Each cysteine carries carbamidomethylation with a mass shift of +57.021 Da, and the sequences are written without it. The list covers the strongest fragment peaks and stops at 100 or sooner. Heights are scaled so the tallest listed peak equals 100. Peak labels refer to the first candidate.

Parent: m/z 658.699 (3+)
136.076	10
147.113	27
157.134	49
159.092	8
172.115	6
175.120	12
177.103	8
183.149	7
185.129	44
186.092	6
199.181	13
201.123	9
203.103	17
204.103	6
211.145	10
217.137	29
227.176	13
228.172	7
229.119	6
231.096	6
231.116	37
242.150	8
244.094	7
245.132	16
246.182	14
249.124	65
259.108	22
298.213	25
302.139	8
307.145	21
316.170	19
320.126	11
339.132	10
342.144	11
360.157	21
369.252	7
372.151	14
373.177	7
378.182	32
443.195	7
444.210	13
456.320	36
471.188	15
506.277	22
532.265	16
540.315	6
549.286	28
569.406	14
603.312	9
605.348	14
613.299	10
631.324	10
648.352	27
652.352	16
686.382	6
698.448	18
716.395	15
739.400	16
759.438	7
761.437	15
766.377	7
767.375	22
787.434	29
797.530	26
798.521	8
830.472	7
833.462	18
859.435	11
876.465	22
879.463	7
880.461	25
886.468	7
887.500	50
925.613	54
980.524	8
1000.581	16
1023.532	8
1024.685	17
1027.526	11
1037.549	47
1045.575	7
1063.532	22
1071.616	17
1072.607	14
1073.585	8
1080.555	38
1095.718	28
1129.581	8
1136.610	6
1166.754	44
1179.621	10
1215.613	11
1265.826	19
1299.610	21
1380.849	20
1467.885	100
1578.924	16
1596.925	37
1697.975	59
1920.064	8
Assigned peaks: 147.113 [y1 +K] | 246.182 [y2 +V] | 456.320 [y4 +PL] | 569.406 [y5 +L] | 698.448 [y6 +E] | 925.613 [y8 +KV] | 1024.685 [y9 +V] | 1095.718 [y10 +A] | 1166.754 [y11 +A] | 1265.826 [y12 +V] | 1380.849 [y13 +D] | 1467.885 [y14 +S] | 1596.925 [y15 +E] | 1697.975 [y16 +T] | 228.172 [y2-H2O] | 1578.924 [y15-H2O] | 259.108 [b2-H2O] | 360.157 [b3-H2O] | 249.124 [a2] | 242.150 [VAA internal]
Best candidate: EFTESDVAAVKVELPLVK
Confidence in the match: very strong, 99%
Mods: none; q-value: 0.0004; Protein match: Aldehyde-alcohol dehydrogenase (adhE, A0A7H8UGM3); Location: 866-883; Precursor neutral mass: 1973.075 Da; Residues the ladder does not order: E1-F2, K11-V12, P15-L16

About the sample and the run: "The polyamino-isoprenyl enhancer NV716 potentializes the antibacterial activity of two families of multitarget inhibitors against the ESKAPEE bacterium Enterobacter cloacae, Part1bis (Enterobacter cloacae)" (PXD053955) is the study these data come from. The sample was taken from Enterobacter cloacae. Sample conditions: strain: ATCC 23355; material: cell lysate; extract: streptavidin enrichment of click-labelled proteins. Proteolysis: trypsin. Source instrument: Q Exactive Plus. Charge deconvolution was applied to those fragments whose charge was readable.